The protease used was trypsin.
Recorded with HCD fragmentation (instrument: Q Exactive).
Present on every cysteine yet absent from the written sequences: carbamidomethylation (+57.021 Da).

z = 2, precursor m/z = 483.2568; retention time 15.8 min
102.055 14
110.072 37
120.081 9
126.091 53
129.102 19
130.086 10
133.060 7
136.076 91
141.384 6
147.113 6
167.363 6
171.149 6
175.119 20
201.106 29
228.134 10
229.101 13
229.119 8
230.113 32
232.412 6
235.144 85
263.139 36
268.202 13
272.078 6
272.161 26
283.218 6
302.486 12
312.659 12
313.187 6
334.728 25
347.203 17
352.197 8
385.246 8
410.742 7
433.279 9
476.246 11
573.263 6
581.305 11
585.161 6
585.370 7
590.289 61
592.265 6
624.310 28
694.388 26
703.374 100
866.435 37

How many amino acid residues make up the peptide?
8 residues long.

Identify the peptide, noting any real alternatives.
VYINEATR [firm]

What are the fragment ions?
m/z 102.055: imm. E
m/z 136.076: imm. Y
m/z 175.119: y1
m/z 228.134: int IN
m/z 230.113: y4-NH3²⁺
m/z 235.144: a2
m/z 263.139: b2
m/z 347.203: y3
m/z 476.246: y4
m/z 573.263: y5-NH3
m/z 590.289: y5
m/z 703.374: y6
m/z 866.435: y7

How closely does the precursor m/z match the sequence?
Computed m/z 483.2562, giving +1.3 ppm error.